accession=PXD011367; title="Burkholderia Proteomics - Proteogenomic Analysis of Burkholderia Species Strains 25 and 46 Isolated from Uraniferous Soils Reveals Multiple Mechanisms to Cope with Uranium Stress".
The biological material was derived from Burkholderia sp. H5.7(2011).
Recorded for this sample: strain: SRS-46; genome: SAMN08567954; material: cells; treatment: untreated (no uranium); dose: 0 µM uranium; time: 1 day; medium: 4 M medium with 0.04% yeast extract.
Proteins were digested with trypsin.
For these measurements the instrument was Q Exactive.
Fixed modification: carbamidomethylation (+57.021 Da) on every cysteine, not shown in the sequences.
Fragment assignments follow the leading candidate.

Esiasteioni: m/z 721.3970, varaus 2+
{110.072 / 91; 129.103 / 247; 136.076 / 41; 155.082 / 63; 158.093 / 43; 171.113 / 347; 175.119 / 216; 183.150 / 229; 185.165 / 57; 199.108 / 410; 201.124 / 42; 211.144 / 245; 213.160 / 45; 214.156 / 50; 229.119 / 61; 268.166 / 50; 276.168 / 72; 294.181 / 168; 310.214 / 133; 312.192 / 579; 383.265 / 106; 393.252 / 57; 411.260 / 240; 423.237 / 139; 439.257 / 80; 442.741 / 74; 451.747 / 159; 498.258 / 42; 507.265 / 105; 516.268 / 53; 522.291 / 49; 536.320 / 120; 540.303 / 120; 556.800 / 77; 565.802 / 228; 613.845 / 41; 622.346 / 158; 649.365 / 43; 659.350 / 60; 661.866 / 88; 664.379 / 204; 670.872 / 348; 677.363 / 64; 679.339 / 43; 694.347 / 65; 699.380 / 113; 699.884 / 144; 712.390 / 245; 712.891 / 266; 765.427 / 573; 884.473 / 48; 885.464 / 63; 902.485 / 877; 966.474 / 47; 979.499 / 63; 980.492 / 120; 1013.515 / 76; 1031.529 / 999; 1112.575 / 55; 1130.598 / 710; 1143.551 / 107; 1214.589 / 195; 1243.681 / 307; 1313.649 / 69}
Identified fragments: y1 at 175.119; y2 at 276.168; y3 at 423.237; y4 at 536.320; y5 at 664.379; y6 at 765.427; y7 at 902.485; y7^2 at 451.747; y8 at 1031.529; y8^2 at 516.268; y9 at 1130.598; y9^2 at 565.802; y10 at 1243.681; y10^2 at 622.346; y11^2 at 670.872; b2 at 199.108; b3 at 312.192; b4 at 411.260; b5 at 540.303; b6 at 677.363; y1-NH3 at 158.093; y7-H2O at 884.473; y7-NH3 at 885.464; y7-H2O^2 at 442.741; y8-H2O at 1013.515; y8-H2O^2 at 507.265; y9-H2O^2 at 556.800; y11-H2O^2 at 661.866; b3-H2O at 294.181; b4-H2O at 393.252; b5-H2O at 522.291; b6-H2O at 659.350; a2 at 171.113; a4 at 383.265; a6 at 649.365; precursor-H2O^2 at 712.390; internal PI-CO at 183.150; internal IV-CO at 185.165; internal VE-CO at 201.124; internal PI at 211.144; internal IV at 213.160; internal VE at 229.119; internal PIV at 310.214; internal PIVE at 439.257; imm H at 110.072; precursor-H2O^2+i at 712.891
Shortlist:
1. TPIVEHTQLFTR (prob. 99%)
PTMs: none; Elemental formula: C65H104N18O19; Mass error: +4.8 ppm; Cleavages seen: 11 of 11; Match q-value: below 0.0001; Measured neutral mass: 1440.779 Da; Order taken from the database: none